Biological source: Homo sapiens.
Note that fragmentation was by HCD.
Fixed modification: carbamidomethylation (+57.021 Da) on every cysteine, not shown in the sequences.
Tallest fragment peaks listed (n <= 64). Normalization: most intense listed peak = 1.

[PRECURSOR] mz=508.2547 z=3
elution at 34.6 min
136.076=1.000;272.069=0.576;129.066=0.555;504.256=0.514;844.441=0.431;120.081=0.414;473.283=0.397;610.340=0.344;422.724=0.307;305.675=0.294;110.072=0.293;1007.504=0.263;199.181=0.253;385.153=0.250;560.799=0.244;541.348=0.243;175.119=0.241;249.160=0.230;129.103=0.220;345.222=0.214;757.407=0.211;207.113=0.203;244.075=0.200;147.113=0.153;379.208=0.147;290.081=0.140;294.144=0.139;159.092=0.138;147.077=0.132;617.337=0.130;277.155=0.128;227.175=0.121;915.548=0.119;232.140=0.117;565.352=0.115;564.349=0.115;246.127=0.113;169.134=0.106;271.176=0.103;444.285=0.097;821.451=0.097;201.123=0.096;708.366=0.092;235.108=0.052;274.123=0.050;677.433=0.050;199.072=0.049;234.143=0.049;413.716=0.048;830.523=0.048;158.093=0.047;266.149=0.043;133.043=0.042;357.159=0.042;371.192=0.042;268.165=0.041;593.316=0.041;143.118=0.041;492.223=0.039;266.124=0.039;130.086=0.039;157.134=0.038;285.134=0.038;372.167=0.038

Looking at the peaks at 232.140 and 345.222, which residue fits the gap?
The difference is 113.082, which corresponds to leucine or isoleucine (L/I), residue mass 113.084.

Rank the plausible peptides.
ECLLYSFHQLGR (99%)

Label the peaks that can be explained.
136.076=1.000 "Imm-Y";272.069=0.576 "b2-H2O+";129.066=0.555 "?";504.256=0.514 "y8++";844.441=0.431 "y7+";120.081=0.414 "Imm-F";473.283=0.397 "y4+";610.340=0.344 "y5+";422.724=0.307 "y7++";305.675=0.294 "y5++";110.072=0.293 "Imm-H";1007.504=0.263 "y8+";199.181=0.253 "internal LL-CO";385.153=0.250 "b3-H2O+";560.799=0.244 "y9++";541.348=0.243 "?";175.119=0.241 "y1+";249.160=0.230 "internal LY-CO";129.103=0.220 "?";345.222=0.214 "y3+";757.407=0.211 "y6+";207.113=0.203 "internal SF-CO";244.075=0.200 "?";147.113=0.153 "?";379.208=0.147 "y6++";290.081=0.140 "b2+";294.144=0.139 "?";159.092=0.138 "?";147.077=0.132 "?";617.337=0.130 "y10++";277.155=0.128 "internal LY";227.175=0.121 "internal LL";915.548=0.119 "?";232.140=0.117 "y2+";565.352=0.115 "?";564.349=0.115 "?";246.127=0.113 "internal CL-CO";169.134=0.106 "?";271.176=0.103 "?";444.285=0.097 "?";821.451=0.097 "?";201.123=0.096 "?";708.366=0.092 "?";235.108=0.052 "internal SF";274.123=0.050 "internal CL";677.433=0.050 "?";199.072=0.049 "?";234.143=0.049 "?";413.716=0.048 "y7-H2O++";830.523=0.048 "?";158.093=0.047 "y1-NH3+";266.149=0.043 "?";133.043=0.042 "Imm-C(cam)";357.159=0.042 "?";371.192=0.042 "?";268.165=0.041 "?";593.316=0.041 "y5-NH3+";143.118=0.041 "?";492.223=0.039 "?";266.124=0.039 "internal HQ";130.086=0.039 "?";157.134=0.038 "?";285.134=0.038 "internal FH";372.167=0.038 "internal SFH"

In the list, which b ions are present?
b2.

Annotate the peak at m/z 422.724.
The ion y7++ gives the peak at m/z 422.724; it corresponds to the last 7 residues (SFHQLGR), charge 2+.

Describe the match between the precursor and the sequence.
The m/z should be 508.2539 in theory, so the error is +1.6 ppm.